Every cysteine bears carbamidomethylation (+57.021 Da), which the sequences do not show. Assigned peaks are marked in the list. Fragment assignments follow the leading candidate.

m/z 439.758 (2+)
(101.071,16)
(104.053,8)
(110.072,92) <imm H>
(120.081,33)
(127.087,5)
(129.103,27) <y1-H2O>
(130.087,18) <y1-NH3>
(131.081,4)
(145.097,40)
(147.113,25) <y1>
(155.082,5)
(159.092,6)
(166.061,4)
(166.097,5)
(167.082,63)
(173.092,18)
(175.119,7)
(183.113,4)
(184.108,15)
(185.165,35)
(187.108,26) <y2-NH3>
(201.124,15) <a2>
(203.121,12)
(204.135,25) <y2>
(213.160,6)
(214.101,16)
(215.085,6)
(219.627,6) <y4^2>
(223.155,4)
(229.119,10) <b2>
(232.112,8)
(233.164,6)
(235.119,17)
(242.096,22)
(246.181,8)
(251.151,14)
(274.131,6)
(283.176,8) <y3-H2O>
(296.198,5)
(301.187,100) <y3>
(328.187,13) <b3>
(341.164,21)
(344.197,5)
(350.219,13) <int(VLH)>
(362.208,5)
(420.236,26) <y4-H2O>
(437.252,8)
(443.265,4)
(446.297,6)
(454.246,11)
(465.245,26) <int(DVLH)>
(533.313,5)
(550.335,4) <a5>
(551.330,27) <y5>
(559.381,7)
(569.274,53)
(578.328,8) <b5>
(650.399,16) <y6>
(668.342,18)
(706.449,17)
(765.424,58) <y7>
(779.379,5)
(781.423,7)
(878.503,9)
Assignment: IDVLHPGK (prob. 0.99)
Modifications: none; Intensity explained: 48%; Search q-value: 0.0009; Protein's organism: Homo sapiens; Precursor neutral mass: 877.501 Da; Termini: one end was not made by the enzyme; Residues the ladder does not order: none

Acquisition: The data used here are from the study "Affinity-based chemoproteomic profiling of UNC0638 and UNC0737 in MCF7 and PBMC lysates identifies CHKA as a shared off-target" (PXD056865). Taxonomy: Homo sapiens. Conditions of this sample: strain: MCF7; material: whole cell lysate; extract: affinity pull-down on immobilised UNC0965 (biotinylated UNC0638). Digested with trypsin. MS used: Q Exactive. Multiply charged fragments may be listed at their singly charged m/z, since the data were charge-deconvoluted.